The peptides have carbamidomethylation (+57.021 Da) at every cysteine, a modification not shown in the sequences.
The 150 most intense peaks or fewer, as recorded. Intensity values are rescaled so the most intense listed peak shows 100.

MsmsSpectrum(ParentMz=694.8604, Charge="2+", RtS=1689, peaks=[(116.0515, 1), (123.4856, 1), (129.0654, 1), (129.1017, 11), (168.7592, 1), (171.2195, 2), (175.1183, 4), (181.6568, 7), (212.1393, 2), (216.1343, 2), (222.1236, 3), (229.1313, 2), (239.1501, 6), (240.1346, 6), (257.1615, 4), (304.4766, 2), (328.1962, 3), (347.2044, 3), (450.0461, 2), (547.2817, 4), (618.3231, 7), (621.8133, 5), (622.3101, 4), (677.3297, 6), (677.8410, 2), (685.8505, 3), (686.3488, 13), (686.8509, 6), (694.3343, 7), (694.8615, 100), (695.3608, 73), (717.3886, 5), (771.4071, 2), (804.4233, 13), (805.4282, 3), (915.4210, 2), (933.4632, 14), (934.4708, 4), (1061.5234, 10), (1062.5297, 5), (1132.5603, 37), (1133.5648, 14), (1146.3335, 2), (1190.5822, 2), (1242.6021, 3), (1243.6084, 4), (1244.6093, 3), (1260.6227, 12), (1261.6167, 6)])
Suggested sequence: KQAQESVAAEATR
P(correct): 99%
Mods: none
Molecular formula: C56H97N19O22
Error: +0.5 ppm
Explained intensity: 87%
Bond coverage: 10 of 12
From protein: Small ribosomal subunit protein uS2 (rpsB, P9WH39)
Residues: 74-86
Organism: Mycobacterium tuberculosis
Neutral mass: 1387.706 Da
Residues the ladder does not order: A9-E10, A11-T12
Assignments:
694.8615  precursor 2+
695.3608  precursor 2+ M+1
1132.5603  y11
1133.5648  y11 M+1
933.4632  y9
804.4233  y8
686.3488  precursor-NH3 2+
1260.6227  y12
1061.5234  y10
618.3231  y6
686.8509  precursor-NH3 2+ M+1
240.1346  b2-NH3
239.1501  b2-H2O
1261.6167  y12 M+1
621.8133  y12-H2O 2+
1062.5297  y10 M+1
717.3886  y7
934.4708  y9 M+1
175.1183  y1
257.1615  b2
622.3101  y12-H2O 2+ M+1
547.2817  y5
1243.6084  y12-H2O M+1
805.4282  y8 M+1
347.2044  y3
1244.6093  y12-H2O M+2
1242.6021  y12-H2O
685.8505  precursor-H2O 2+
328.1962  b3
771.4071  b7

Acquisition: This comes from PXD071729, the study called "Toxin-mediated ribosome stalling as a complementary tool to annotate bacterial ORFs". organism=Mycobacterium tuberculosis H37Rv. Digestion was done with trypsin. MS used: Orbitrap Eclipse.